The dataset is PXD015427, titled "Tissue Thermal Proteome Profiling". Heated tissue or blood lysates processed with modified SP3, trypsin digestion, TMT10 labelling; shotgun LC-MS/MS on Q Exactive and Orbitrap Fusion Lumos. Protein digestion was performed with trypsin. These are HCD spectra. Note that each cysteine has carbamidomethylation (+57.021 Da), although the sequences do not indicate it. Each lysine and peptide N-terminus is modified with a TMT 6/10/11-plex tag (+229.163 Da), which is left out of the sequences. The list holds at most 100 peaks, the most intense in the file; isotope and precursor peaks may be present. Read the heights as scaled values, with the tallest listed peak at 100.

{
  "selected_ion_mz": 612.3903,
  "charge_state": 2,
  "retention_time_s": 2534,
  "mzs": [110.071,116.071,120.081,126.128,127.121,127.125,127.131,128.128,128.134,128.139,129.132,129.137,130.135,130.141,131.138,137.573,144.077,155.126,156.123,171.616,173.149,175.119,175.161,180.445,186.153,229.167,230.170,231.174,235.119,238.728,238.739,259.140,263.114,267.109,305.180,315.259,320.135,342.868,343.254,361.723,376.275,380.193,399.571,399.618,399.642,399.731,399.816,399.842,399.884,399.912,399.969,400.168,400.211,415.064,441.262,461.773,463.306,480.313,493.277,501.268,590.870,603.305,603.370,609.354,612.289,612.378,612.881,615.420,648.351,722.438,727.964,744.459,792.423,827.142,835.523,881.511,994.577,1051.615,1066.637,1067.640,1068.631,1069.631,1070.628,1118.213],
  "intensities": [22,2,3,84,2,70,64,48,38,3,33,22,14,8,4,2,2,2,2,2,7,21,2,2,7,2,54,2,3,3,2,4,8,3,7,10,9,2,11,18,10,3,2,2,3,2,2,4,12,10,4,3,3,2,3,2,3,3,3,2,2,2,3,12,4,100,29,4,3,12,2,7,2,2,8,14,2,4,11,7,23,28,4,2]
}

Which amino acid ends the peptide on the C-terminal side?
R, that is, arginine.

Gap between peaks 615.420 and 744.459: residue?
Gap of 129.039 observed, consistent with residue mass 129.043 for glutamate (E).

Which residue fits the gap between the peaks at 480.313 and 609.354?
The match is glutamate (E): gap 129.041, residue mass 129.043.

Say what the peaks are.
y1 (175.119), y5 (615.420), y6 (744.459), y7 (881.511), y7 2+ (441.262), b1 (343.254), b2 (480.313), b3 (609.354), b4 (722.438), b4 2+ (361.723), b5 (835.523), y2-NH3 (259.140), a1 (315.259), HEL internal (380.193), HELI internal (493.277), imm H (110.071), whole tag (230.170), tag reporter (126.128), tag reporter (127.121), tag reporter (127.125), tag reporter (127.131), tag reporter (128.128), tag reporter (128.134), tag reporter (128.139), tag reporter (129.132), tag reporter (129.137), tag reporter (130.135), tag reporter (130.141), tag reporter (131.138), whole tag 13C (231.174)

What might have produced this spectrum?
LHELIITR
Confidence: almost certain

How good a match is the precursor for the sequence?
m/z (calc) = 612.3873; error = +4.9 ppm.

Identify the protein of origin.
Calpain-1 catalytic subunit (Capn1, P97571), residues 654 to 661.

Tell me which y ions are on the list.
y1, y5, y6 and y7.

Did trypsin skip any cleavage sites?
Missed sites: 0.